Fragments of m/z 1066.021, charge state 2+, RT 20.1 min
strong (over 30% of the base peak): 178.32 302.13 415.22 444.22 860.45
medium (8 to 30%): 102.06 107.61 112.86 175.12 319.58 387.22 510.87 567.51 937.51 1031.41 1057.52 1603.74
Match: SVDIIADDDLVDKC[+57.0215]KPGDR - 0.90
Modified residues: carbamidomethylation on C14
Formula: C88H147N25O34S
Theoretical neutral mass: 2130.0263 Da
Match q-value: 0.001
From protein: Maternal DNA replication licensing factor mcm3 (mmcm3, P49739)
Measured neutral mass: 2130.027 Da
Order taken from the database: S1-D3, A6-L10, V11-D12, K13-K15, P16-D18
Peak identities: y_1 (175.12); b_3 (302.13); a_4 (387.22); b_4 (415.22); y_4 (444.22); y_7 (860.45); b_10 (1057.52); y_14 (1603.74)

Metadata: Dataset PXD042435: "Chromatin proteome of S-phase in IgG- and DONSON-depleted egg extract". The sample derives from Xenopus laevis. The sample: material: egg extract replicating chromatin; fraction: band 06. Peptides were produced with trypsin as the protease. Data acquired on Orbitrap Fusion Lumos.